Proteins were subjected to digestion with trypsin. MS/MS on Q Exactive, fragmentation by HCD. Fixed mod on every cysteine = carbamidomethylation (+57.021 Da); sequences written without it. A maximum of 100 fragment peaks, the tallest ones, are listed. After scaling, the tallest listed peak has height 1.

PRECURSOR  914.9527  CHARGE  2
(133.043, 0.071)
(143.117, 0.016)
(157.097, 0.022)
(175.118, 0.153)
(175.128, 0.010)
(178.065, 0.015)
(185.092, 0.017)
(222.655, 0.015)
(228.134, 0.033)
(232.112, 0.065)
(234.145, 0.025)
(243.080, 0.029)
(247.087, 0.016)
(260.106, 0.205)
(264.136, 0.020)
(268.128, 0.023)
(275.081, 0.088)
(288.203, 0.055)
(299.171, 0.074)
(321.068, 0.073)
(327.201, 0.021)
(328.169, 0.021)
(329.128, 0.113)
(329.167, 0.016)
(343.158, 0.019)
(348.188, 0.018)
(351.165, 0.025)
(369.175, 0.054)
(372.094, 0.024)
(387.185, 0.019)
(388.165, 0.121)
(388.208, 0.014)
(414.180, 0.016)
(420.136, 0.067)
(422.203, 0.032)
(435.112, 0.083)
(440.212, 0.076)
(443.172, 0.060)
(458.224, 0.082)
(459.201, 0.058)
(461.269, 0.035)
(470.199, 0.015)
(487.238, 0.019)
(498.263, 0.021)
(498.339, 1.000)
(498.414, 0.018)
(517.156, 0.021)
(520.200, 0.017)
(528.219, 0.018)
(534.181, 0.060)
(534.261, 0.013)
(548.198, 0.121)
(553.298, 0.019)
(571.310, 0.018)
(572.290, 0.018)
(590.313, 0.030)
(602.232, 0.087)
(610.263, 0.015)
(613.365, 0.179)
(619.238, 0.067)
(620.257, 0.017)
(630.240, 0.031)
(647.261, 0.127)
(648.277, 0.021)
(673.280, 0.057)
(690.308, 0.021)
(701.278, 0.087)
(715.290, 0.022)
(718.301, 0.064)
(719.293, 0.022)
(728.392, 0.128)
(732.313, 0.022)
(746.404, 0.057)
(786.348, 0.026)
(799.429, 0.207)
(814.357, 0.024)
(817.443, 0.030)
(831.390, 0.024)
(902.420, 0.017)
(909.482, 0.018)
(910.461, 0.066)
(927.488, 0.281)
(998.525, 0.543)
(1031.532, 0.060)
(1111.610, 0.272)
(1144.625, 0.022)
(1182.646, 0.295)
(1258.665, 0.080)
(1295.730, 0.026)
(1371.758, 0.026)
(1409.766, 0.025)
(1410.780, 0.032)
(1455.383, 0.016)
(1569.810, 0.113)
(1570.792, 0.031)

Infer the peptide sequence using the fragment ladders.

A neutral mass of 1827.891 Da follows from the precursor at m/z 914.9527 with charge 2+.

y series | from C-terminus | start H2O + H+ (19.018):
y1 175.118: +156.100 = R
y2 288.203: +113.085 = L/I
y4 498.339: +210.136 = a gap consistent with L/I + P
y5 613.365: +115.026 = D
y6 728.392: +115.027 = D
y7 799.429: +71.037 = A
y8 927.488: +128.059 = Q
y9 998.525: +71.037 = A
y10 1111.610: +113.085 = L/I
y11 1182.646: +71.036 = A
y12 1295.730: +113.084 = L/I
y13 1409.766: +114.036 = N
y14 1569.810: +160.044 = C(+57.02)
Spacing between the final y ion and MH+: 259.09 = a gap consistent with C(+57.02) + V, or M + Q

With a proton (1.007) as the starting point, the b ladder from the N-terminus reads:
b2 260.106: +259.099 = a gap consistent with C(+57.02) + V, or M + Q
b3 420.136: +160.030 = C(+57.02)
b4 534.181: +114.045 = N
b5 647.261: +113.080 = L/I
b6 718.301: +71.040 = A
b7 831.390: +113.089 = L/I
b8 902.420: +71.030 = A

Result: {259.099}CNLALAQADD{210.136}LR, incomplete where a mass is shown. I and L are not distinguished.

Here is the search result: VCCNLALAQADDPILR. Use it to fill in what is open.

The gap of 259.099 is VC(+57.02), calculated 259.099.
The gap of 210.136 is PI, calculated 210.137.
The peptide's calculated mass is 1827.897 Da.

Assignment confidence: 99%
Assigned peaks: 133.043 -> imm C(cam), 175.118 -> y1, 228.134 -> int NL, 232.112 -> a2, 247.087 -> int CN-CO, 260.106 -> b2, 275.081 -> int CN, 288.203 -> y2, 299.171 -> int NLA, 321.068 -> int CC, 388.165 -> int CNL, 420.136 -> b3, 435.112 -> int CCN, 459.201 -> int CNLA, 498.339 -> y4, 517.156 -> b4-NH3, 534.181 -> b4, 548.198 -> int CCNL, 613.365 -> y5, 630.240 -> b5-NH3, 647.261 -> b5, 690.308 -> a6, 701.278 -> b6-NH3, 718.301 -> b6, 728.392 -> y6, 799.429 -> y7, 814.357 -> b7-NH3, 831.390 -> b7, 902.420 -> b8, 909.482 -> y8-H2O, 910.461 -> y8-NH3, 927.488 -> y8, 998.525 -> y9, 1111.610 -> y10, 1182.646 -> y11, 1295.730 -> y12, 1409.766 -> y13, 1410.780 -> y13 M+1, 1569.810 -> y14